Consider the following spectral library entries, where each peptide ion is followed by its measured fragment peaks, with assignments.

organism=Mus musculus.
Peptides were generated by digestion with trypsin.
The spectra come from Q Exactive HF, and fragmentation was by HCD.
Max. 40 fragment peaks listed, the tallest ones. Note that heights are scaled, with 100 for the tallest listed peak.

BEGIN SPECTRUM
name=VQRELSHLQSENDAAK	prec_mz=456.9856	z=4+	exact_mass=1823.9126
peak_mz	rel_int [%]	annotation
102.055	42.5	Imm-E
110.072	30.5	Imm-H
120.081	13.8
129.102	89.9	y1-H2O
130.086	67.5	y1-NH3
136.076	10.8
147.113	100.0	y1
185.165	17.2
197.128	11.0
213.861	10.5
218.150	15.6	y2
258.144	15.7
289.188	17.9	y3
327.725	10.9
376.234	73.6
404.213	13.0	y4
411.732	16.6
425.730	17.1	b7²⁺
448.240	14.7
482.274	16.5	b8²⁺
491.287	13.9
518.260	12.9	y5
546.299	19.6	b9²⁺
561.805	36.2
562.306	41.4
563.293	14.6
566.310	21.0
570.291	12.3
570.813	10.4
575.958	14.2	y15³⁺
580.814	14.5	b10-H2O²⁺
589.817	11.1	b10²⁺
597.342	14.8
609.346	14.5	b5-NH3
617.326	25.7
637.346	46.7
701.445	22.8
738.394	19.2
766.388	62.0
817.441	14.0
END SPECTRUM
Probability correct: 99%

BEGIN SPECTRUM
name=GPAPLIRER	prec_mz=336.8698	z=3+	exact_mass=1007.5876
peak_mz	rel_int [%]	annotation
110.072	10.8
112.087	4.5	Imm-R-NH3
120.081	14.4
127.087	45.7	a2
128.071	3.3
129.102	13.2
130.087	8.3
136.076	4.0
141.102	16.7	int(PA-CO)
147.113	8.7
155.082	32.3	b2
169.098	9.1	int(PA)
173.128	2.8
175.119	13.7	y1
183.149	6.0	int(PL-CO)
199.180	1.6
201.124	4.9
211.144	3.1	int(PL)
214.166	3.3
226.120	3.6	b3
237.136	3.0
261.834	4.9	y6³⁺
304.163	1.6	y2
317.863	8.9	y8³⁺
343.720	7.6	y5²⁺
383.733	14.4	y6-NH3²⁺
392.246	93.7	y6²⁺
392.304	1.7
418.760	3.2	y7-H2O²⁺
419.255	4.3	y7-NH3²⁺
427.764	100.0	y7²⁺
432.757	4.6
476.292	4.9	y8²⁺
556.320	6.9	y4-NH3
560.352	14.8
573.354	1.4	y4
627.385	3.1
669.408	4.7	y5-NH3
686.428	3.0	y5
698.419	1.4
END SPECTRUM
Probability correct: 99%

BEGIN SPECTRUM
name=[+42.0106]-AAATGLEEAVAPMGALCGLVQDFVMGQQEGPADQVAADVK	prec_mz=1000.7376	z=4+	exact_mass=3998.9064
peak_mz	rel_int [%]	annotation
120.081	23.3	Imm-F
147.113	24.5	y1
185.092	70.8	b2
228.135	16.0	a3
246.181	33.1	y2
256.129	66.9	b3
286.123	12.4	int(PMG)
339.166	15.7	b4-H2O
357.177	37.0	b4
361.209	26.1	y3
396.188	91.0	b5-H2O
414.198	59.8	b5
432.247	21.3	y4
503.283	44.9	y5
507.268	15.5	y10²⁺
527.282	61.3	b6
601.281	13.2
602.353	16.1	y6
656.325	37.9	b7
672.328	19.0
730.407	12.5	y7
743.361	23.3
785.371	32.9	b8
825.388	14.3
838.389	13.6	b9-H2O
842.429	27.6
845.441	19.2	y8
856.405	49.8	b9
913.460	18.9
955.475	21.6	b10
1013.526	52.2	y10
1070.550	100.0	y11
1085.512	13.6
1199.601	52.3	y12
1310.636	19.2	y13-NH3
1311.619	15.8	b14
1327.641	14.3	y13
1512.739	24.5	y15
1513.740	24.9	y15 M+1
1643.756	22.2	y16
END SPECTRUM
Probability correct: 99%

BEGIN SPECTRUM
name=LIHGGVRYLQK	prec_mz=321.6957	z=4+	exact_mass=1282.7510
peak_mz	rel_int [%]	annotation
101.071	9.7	Imm-Q
110.072	54.2	Imm-H
129.102	48.8	y1-H2O
130.086	23.7	y1-NH3
136.076	4.8	Imm-Y
147.113	24.9	y1
166.061	32.2
195.087	8.7	int(HG)
197.128	7.7
208.652	5.2
223.155	12.7	int(IH-CO)
234.124	15.8
240.134	10.2
251.150	28.2	int(IH)
258.144	6.9	y2-NH3
309.689	6.5
335.674	6.0
347.524	10.2
353.201	100.0	y9³⁺
378.219	10.9
379.217	9.2
390.897	21.6	y10³⁺
392.216	19.6
400.731	6.5
434.761	7.3
442.745	4.8
448.760	9.3	b8²⁺
452.257	9.0	y8-NH3²⁺
456.247	21.0
457.237	6.5
460.769	49.5	y8²⁺
465.252	15.7
520.787	8.9	y9-NH3²⁺
529.300	44.7	y9²⁺
618.374	6.9
646.367	13.3
774.427	17.4
775.420	14.5
792.439	8.5
920.535	9.3	y8
END SPECTRUM
Probability correct: 99%